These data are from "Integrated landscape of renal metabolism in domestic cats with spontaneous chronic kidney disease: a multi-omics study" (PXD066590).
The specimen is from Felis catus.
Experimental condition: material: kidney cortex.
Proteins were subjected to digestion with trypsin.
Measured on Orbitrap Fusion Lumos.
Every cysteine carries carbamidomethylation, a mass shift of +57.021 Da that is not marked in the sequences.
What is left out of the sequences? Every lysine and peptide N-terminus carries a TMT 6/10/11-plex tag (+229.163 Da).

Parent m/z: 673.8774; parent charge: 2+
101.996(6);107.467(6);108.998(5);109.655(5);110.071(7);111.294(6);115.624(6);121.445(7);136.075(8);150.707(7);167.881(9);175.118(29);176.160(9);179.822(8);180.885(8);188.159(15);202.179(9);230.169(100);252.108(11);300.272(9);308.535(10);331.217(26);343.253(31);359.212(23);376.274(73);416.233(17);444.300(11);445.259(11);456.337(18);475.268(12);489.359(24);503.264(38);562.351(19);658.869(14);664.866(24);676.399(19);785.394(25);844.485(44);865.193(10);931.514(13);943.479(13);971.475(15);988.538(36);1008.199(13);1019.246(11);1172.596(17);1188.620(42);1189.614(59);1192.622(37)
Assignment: EGSPANWK [99%]
PTMs: only the fixed ones
Formula: C55[13C]8H97N13[15N]2O17
Monoisotopic mass: 1345.7396 Da
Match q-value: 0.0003
Neutral mass: 1345.740 Da
Ions assigned:
- 230.169: cleaved tag
- 331.217: a(1)
- 359.212: b(1)
- 376.274: y(1)
- 416.233: b(2)
- 475.268: a(3)
- 503.264: b(3)
- 562.351: y(2)
- 664.866: prec-H2O 2+
- 676.399: y(3)
- 785.394: b(6)
- 844.485: y(5)
- 931.514: y(6)
- 943.479: a(7)
- 971.475: b(7)
- 988.538: y(7)